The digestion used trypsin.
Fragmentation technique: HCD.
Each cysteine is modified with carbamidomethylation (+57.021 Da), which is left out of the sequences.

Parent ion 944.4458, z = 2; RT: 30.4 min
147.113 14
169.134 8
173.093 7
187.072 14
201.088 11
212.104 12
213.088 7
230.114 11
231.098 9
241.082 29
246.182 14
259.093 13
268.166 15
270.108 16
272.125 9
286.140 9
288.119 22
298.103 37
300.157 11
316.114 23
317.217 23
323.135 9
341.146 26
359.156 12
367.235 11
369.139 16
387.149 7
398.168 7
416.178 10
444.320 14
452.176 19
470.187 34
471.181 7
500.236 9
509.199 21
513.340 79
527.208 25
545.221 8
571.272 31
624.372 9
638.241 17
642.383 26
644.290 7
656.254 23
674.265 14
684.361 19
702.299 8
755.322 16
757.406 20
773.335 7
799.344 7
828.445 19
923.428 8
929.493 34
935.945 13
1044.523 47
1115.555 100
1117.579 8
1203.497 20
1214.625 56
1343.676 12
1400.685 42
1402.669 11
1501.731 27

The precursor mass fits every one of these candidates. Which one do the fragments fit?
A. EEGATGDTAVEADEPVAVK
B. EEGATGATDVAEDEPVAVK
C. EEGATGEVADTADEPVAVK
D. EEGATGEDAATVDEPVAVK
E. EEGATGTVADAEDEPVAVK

The answer is C, EEGATGEVADTADEPVAVK.

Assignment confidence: high
Fragment annotation: 1115.555 (y11) | 513.340 (y5) | 1214.625 (y12) | 1044.523 (y10) | 1400.685 (y14) | 298.103 (b3-H2O) | 470.187 (b5-H2O) | 929.493 (y9) | 241.082 (b2-H2O) | 1501.731 (y15) | 642.383 (y6) | 527.208 (b6-H2O) | 656.254 (b7-H2O) | 317.217 (y3) | 316.114 (b3) | 288.119 (a3) | 757.406 (y7) | 828.445 (y8) | 755.322 (b8-H2O) | 369.139 (b4-H2O) | 268.166 (internal PVA) | 674.265 (b7) | 246.182 (y2) | 187.072 (internal EG) | 147.113 (y1) | 259.093 (b2) | 935.945 (parent-NH3++) | 359.156 (a4) | 212.104 (internal GAT-H2O) | 1343.676 (y13) | 367.235 (internal PVAV) | 300.157 (internal EVA) | 230.114 (internal GAT) | 231.098 (a2) | 286.140 (internal GEV) | 624.372 (y6-H2O) | 545.221 (b6) | 387.149 (b4) | 773.335 (b8) | 173.093 (internal AT)